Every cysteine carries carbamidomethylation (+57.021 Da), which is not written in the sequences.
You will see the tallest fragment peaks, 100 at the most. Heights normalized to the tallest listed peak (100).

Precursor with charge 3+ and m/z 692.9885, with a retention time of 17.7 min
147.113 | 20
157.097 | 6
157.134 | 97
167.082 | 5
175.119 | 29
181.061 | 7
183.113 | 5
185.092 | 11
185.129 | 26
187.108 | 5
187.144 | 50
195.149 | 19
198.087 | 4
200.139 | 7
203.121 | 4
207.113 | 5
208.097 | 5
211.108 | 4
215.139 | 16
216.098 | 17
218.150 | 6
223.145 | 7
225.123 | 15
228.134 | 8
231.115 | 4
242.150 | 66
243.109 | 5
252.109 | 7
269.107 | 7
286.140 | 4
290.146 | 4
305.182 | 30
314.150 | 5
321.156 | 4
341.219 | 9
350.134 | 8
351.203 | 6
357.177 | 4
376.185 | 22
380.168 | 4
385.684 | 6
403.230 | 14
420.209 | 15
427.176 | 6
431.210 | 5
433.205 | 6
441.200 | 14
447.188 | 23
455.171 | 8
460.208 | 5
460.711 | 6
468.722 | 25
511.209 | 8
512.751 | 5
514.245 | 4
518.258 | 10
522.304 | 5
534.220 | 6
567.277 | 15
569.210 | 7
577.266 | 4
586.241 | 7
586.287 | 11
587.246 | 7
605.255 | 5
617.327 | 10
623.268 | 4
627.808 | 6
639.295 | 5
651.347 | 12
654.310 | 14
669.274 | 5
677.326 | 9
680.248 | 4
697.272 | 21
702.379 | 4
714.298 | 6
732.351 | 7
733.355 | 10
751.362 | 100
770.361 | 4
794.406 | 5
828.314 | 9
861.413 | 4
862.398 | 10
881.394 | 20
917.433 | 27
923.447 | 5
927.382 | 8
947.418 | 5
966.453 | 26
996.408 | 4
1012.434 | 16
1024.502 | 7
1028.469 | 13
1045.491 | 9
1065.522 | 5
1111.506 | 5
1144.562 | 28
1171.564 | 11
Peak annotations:
  147.113 y1
  157.097 PS-CO internal
  157.134 a2
  167.082 PS-H2O internal
  185.092 PS internal
  185.129 b2
  187.108 VS internal
  198.087 SQ-H2O internal
  200.139 y2-H2O
  203.121 MV-CO internal
  216.098 SQ internal
  218.150 y2
  231.115 MV internal
  242.150 b3
  243.109 NQ internal
  252.109 HN internal
  269.107 MH internal
  305.182 y3
  350.134 SFD internal
  376.185 y7^2
  380.168 HNQ internal
  420.209 y4
  431.210 y8-H2O^2
  441.200 b8^2
  447.188 PSFD internal
  455.171 GEMH internal
  511.209 MHNQ internal
  534.220 PSFDS internal
  567.277 y5
  605.255 PSFDSA internal
  639.295 b6
  654.310 y6
  733.355 y7-H2O
  751.362 y7
  861.413 y8-H2O
  862.398 y8-NH3
  881.394 b8
  966.453 y9
  1012.434 b9
  1065.522 y10
  1111.506 b10
Peptide: AIGEMHNQMVSQPSFDSAK (99%)
Elemental formula: C87H137N25O30S2
Theoretical neutral mass: 2075.9405 Da
Error: +1.5 ppm
Explained intensity: 55%
Protein match: Negative regulator of flagellin synthesis (flgM, A0A191W5Q3)
Measured neutral mass: 2075.944 Da
Residues the ladder does not order: A1-I2, E4-H6, N7-Q8, S11-Q12
Apparently also in the isolation window: IQVQGQDVDLDR (2+, m/z 693.35): y1 175.119, y2 290.146, b3 341.219, y3 403.230, y4 518.258, y5 617.327, y6 732.351, y8 917.433, y9 1045.491, y10 1144.562

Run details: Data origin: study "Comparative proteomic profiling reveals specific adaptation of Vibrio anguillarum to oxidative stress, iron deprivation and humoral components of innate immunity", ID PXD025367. Taxonomy: Vibrio anguillarum. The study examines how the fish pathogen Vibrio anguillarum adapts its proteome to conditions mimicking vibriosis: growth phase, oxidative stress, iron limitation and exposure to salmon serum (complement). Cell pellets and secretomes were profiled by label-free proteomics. Cultures in LB with 2% salt (LBs20) at 25°C harvested at several OD600 values or grown in M9va with salmon serum; pellet and secretome separated, bead homogenization, TCA precipitation, trypsin digestion, nanoLC-MS/MS on Ultimate 3000 with Q Exactive. enzyme=trypsin. Precursors were fragmented using HCD; instrument: Q Exactive.